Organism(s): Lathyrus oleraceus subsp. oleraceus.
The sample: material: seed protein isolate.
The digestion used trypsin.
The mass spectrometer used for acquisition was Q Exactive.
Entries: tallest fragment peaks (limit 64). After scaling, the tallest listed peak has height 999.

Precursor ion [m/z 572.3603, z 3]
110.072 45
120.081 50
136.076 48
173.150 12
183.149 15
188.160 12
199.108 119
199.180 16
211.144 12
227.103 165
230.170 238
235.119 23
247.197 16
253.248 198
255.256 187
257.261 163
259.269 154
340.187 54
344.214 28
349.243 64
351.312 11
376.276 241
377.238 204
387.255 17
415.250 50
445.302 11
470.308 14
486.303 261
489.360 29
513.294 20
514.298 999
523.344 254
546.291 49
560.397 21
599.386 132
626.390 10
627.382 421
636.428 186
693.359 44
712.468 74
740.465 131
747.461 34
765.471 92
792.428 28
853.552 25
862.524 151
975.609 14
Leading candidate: [+229.1629]-FHIILPELFK[+229.1629]
Probability correct: 0.99
Theoretical neutral mass: 1714.0587 Da; Precursor error: +0.2 ppm; Share of listed intensity explained: 77%; Neutral mass: 1714.059 Da; Order taken from the database: none
Fragment assignments: 110.072 [immonium H], 120.081 [immonium F], 183.149 [internal LP-28], 199.108 [internal PE-28], 211.144 [internal LP], 227.103 [internal PE], 230.170 [intact tag], 340.187 [internal LPE], 349.243 [a(1)], 376.276 [y(1)], 377.238 [b(1)], 486.303 [a(2)], 514.298 [b(2)], 523.344 [y(2)], 599.386 [a(3)], 627.382 [b(3)], 636.428 [y(3)], 712.468 [a(4)], 740.465 [b(4)], 747.461 [y(4)-18], 765.471 [y(4)], 853.552 [b(5)], 862.524 [y(5)], 975.609 [y(6)]